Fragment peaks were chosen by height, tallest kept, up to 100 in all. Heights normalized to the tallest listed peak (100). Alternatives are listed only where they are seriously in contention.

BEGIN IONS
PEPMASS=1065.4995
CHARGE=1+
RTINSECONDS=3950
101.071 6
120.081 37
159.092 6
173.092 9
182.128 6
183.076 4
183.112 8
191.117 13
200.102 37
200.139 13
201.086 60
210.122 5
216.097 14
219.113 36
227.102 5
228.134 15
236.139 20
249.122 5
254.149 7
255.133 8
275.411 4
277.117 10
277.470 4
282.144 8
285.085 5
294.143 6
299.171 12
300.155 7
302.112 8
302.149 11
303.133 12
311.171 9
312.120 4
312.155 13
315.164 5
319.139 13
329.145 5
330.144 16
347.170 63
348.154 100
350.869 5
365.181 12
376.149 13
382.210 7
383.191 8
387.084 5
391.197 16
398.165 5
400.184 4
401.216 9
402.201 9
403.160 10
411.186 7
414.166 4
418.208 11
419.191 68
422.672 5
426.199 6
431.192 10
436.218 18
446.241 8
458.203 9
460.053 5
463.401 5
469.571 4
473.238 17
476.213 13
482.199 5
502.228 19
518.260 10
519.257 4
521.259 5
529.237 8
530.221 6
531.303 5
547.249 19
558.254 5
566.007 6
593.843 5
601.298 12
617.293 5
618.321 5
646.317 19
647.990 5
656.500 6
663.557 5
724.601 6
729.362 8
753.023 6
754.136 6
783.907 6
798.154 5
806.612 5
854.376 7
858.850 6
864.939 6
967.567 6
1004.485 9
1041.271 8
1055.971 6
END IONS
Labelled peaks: 319.139 y2+ +NW | 519.257 y4+ +VT | 201.086 b2+ +AE | 348.154 b3+ +F | 419.191 b4+ +A | 547.249 b5+ +Q | 646.317 b6+ +V | 502.228 y4-NH3+ | 529.237 b5-H2O+ | 530.221 b5-NH3+ | 173.092 a2+ | 391.197 a4+ | 618.321 a6+ | 299.171 int AQV | 315.164 int VTN | 347.170 int FAQ | 446.241 int FAQV | 476.213 int EFAQ | 101.071 Q immonium | 120.081 F immonium | 159.092 W immonium
Best hit: AEFAQVTNW (0.99)
Mods: none
Molecular formula: C49H68N12O15
Calculated monoisotopic mass: 1064.4927 Da
Error: -0.5 ppm
Backbone bonds with an ion: 6 of 8
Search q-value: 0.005
Protein match: Aladin (AAAS, Q9NRG9)
Location: 141-149
Taxon: Homo sapiens
Residues whose order the peaks leave open: A1-E2, N8-W9

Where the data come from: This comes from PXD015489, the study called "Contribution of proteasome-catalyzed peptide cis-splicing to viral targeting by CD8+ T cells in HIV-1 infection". Organism of origin: Homo sapiens. Sample conditions: strain: C8166; material: T cell line cells; treatment: HIV-1 IIIB infection; extract: HLA class I-bound peptides (W6/32 immunoprecipitation). The peptides were not produced by a protease digestion step. For these measurements the instrument was Orbitrap Fusion Lumos.